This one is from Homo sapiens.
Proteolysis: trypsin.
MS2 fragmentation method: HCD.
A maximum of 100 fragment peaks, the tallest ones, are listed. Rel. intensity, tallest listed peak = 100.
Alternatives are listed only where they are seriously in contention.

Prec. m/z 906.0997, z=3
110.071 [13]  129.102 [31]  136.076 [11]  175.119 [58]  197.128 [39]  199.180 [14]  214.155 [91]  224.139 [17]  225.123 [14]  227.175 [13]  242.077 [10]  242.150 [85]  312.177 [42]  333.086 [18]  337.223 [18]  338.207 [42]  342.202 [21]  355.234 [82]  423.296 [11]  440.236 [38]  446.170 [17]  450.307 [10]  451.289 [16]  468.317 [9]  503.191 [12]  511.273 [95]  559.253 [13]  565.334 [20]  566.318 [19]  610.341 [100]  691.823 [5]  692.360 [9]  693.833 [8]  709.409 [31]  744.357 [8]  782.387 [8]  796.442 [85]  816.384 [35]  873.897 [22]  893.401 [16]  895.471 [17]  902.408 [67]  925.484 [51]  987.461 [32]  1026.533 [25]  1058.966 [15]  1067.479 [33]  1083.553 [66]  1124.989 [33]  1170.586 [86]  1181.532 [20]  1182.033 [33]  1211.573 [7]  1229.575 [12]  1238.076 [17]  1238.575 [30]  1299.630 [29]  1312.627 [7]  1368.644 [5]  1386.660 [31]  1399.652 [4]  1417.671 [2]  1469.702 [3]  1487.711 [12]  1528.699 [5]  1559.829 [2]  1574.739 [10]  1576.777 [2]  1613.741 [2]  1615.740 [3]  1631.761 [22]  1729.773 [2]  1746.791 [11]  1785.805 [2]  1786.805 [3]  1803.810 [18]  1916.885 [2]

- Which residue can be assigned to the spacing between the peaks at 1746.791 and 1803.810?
  That is a gap of 57.019, so it matches glycine (G) (residue mass 57.021).

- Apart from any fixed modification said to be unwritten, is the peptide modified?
  Yes: carbamidomethylation on C6 and deamidation on N10.

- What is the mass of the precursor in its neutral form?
  It is 2715.277 Da, since (m/z − 1.00728) × 3 gives that value.

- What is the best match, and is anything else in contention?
  QLLLDC(cam)GLGN(deam)GSTSESGTESVVAQHR (99%)

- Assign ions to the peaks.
  y5 = 610.341, y4 = 511.273, a2 = 214.155, y11 = 1170.586, y7 = 796.442, b2 = 242.150, b3 = 355.234, y18++ = 902.408, y10 = 1083.553, y1 = 175.119, y8 = 925.484, y2 = 312.177, b3-NH3 = 338.207, y3 = 440.236, y16++ = 816.384, y23++ M+1 = 1182.033, y22++ = 1124.989, y21++ = 1067.479, y20++ = 987.461, y6 = 709.409, y13 = 1386.660, y24++ M+1 = 1238.575, y12 = 1299.630, y9 = 1026.533, y16 = 1631.761, y17++ = 873.897, int LLD = 342.202, y23++ = 1181.532, b5-H2O = 565.334, b5-NH3 = 566.318, b3-H2O = 337.223, y18 = 1803.810, int DC(cam)G = 333.086, y24++ = 1238.076, b8-H2O = 895.471, int LDC(cam)G = 446.170, b2-H2O = 224.139, y18-H2O++ = 893.401, b4-NH3 = 451.289, y21-NH3++ = 1058.966, int LL-CO = 199.180, b2-NH3 = 225.123, H immonium = 110.071, int LL = 227.175, y14 = 1487.711, b12 = 1229.575, y17 = 1746.791, y15 = 1574.739, b4-H2O = 450.307, b4 = 468.317, y14++ = 744.357, b7-H2O = 782.387, y13++ = 693.833, b12-H2O = 1211.573, b13-H2O = 1312.627, b15-H2O = 1528.699, y13-H2O = 1368.644, b14-H2O = 1399.652, y18-H2O M+1 = 1786.805, y14-H2O = 1469.702, y16-H2O = 1613.741, y17-NH3 = 1729.773, b14 = 1417.671, y18-H2O = 1785.805, y19 = 1916.885

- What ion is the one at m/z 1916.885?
  You are looking at y19 at m/z 1916.885, which corresponds to the last 19 residues (LGNGSTSESGTESVVAQHR), charge 1+.

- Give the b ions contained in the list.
  b2, b3, b4, b12 and b14.

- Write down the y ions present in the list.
  y1, y2, y3, y4, y5, y6, y7, y8, y9, y10, y11, y12, y13, y14, y15, y16, y17, y18, y19, y20, y21, y22, y23 and y24.